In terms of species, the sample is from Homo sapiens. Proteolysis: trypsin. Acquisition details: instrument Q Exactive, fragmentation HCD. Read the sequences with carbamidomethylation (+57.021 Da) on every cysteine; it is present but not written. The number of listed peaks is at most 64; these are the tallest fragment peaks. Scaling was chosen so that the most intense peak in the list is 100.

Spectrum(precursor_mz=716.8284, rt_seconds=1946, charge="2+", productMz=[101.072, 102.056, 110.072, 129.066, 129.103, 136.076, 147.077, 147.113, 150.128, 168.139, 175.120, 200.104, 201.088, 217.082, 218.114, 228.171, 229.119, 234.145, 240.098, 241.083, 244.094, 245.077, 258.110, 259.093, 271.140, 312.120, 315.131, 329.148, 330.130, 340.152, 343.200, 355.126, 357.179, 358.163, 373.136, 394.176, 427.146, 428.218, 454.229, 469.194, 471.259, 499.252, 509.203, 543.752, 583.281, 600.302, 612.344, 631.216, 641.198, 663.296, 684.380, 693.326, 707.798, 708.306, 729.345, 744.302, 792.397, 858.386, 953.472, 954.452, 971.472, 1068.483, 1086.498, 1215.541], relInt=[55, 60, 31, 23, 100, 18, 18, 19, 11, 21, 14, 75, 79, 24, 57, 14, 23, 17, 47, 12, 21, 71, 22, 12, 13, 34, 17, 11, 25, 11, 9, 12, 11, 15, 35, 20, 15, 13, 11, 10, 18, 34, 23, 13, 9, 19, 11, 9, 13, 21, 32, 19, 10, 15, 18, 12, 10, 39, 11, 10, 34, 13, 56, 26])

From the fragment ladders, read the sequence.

Neutral precursor mass: 1431.642 Da, from m/z 716.8284 at charge 2+.

b ions: N-terminus first, starting mass one proton (1.007):
b2 228.171: +227.164 = a gap that fits K + V (order open)
b3 343.200: +115.029 = D
b4 471.259: +128.059 = Q
b5 600.302: +129.043 = E
b6 729.345: +129.043 = E
b7 858.386: +129.041 = E
b8 971.472: +113.086 = L/I
b9 1086.498: +115.026 = D
b10 1215.541: +129.043 = E
What is left from the last b ion to MH+ less water: 199.10 = a gap that fits A + Q (order open)

Result: [227.164 Da]DQEEELDE[199.10 Da], incomplete where a mass is shown. Any L could be I.

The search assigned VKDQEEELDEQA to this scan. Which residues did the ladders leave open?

VK weighs 227.163, for the gap of 227.164.
QA weighs 199.096, for the gap of 199.10.
Peptide mass: 1431.637 Da (calculated).

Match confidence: secure
Explained peaks: 218.114 = y2, 228.171 = b2, 343.200 = b3, 471.259 = b4, 600.302 = b5, 729.345 = b6, 858.386 = b7, 971.472 = b8, 1086.498 = b9, 543.752 = b9(2+), 1215.541 = b10, 200.104 = y2-H2O, 201.088 = y2-NH3, 329.148 = y3-H2O, 330.130 = y3-NH3, 454.229 = b4-NH3, 954.452 = b8-NH3, 1068.483 = b9-H2O, 663.296 = b11-H2O(2+), 340.152 = int ELD-H2O, 355.126 = int DQE-H2O, 358.163 = int ELD, 373.136 = int DQE, 101.072 = imm. Q, 102.056 = imm. E